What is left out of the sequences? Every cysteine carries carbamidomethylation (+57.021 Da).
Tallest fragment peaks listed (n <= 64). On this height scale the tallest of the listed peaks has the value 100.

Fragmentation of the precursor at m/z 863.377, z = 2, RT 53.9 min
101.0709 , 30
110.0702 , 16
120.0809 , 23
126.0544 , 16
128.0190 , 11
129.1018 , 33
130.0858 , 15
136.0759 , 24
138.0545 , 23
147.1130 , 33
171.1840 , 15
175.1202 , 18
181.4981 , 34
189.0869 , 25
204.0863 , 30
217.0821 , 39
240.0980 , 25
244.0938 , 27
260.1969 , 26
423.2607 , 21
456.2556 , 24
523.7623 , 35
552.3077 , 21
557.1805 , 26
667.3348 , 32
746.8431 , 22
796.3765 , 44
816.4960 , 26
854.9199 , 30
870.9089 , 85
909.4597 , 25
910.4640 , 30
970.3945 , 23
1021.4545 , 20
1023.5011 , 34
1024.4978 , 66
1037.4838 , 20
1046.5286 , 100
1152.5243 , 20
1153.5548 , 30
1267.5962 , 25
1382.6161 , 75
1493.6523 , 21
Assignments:
y1 +K: 147.1130
y2 +L: 260.1969
y3 +Y: 423.2607
y4 +E: 552.3077
y5 +D: 667.3348
y6 +E: 796.3765
y7 +L: 909.4597
y8 +N: 1023.5011
b2 +SE: 217.0821
y1-H2O: 129.1018
y1-NH3: 130.0858
b5-NH3: 557.1805
a2: 189.0869
imm Q: 101.0709
imm Y: 136.0759
Match: SEQDNENLEDEYLK
Confidence: almost certain
Mods: none
Molecular formula: C71H108N18O32
Theoretical neutral mass: 1724.7377 Da
Intensity explained: 32%
Backbone bonds with an ion: 9 of 13
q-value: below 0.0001
Organism: Toxoplasma gondii
Neutral mass: 1724.739 Da
Residues the ladder does not order: S1-E2, Q3-E6

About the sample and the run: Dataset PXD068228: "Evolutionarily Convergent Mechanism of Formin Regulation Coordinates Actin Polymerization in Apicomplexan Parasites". Derived from Toxoplasma gondii ME49. Sample conditions: strain: ME49; extract: in-gel tryptic digest. Digestion of the proteins employed trypsin. The instrument was Orbitrap Eclipse.